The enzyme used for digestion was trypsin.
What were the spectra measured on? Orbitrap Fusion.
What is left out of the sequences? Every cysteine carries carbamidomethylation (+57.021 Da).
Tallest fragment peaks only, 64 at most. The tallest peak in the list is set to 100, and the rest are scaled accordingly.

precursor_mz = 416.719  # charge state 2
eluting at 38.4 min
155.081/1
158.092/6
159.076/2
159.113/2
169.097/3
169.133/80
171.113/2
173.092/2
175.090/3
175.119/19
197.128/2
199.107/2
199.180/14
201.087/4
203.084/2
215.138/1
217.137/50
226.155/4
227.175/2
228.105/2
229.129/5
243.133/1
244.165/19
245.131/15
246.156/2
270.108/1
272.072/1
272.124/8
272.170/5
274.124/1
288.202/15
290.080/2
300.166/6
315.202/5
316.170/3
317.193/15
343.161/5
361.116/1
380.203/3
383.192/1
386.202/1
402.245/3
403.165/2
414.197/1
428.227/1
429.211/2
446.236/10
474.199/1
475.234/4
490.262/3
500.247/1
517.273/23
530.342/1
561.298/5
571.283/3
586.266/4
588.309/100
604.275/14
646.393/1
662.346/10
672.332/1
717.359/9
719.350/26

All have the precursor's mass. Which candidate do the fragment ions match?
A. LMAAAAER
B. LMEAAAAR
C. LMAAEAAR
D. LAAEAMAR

LMAAEAAR, listed as C. Matched b and y ions per candidate: 7 for A, 6 for B, 9 for C and 3 for D.

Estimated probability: 0.99
Peak annotations:
ion	m/z
y1-NH3	158.09
int AE-CO	173.09
int MA-CO	175.09
y1	175.12
int AE	201.09
int MA	203.08
a2	217.14
y2-NH3	229.13
b2	245.13
y2	246.16
int AAE	272.12
int MAA	274.12
y3-NH3	300.17
b3	316.17
y3	317.19
int AAEA	343.16
int MAAE	403.17
y4-H2O	428.23
y4-NH3	429.21
y4	446.24
y5-NH3	500.25
y5	517.27
y6-NH3	571.28
y6	588.31
y7	719.35
Likely interfering peptide: IIECAPK (2+, m/z 415.72): b2 227.18, y2 244.17, y3 315.20, y4 475.23, y5 604.28, y6 717.36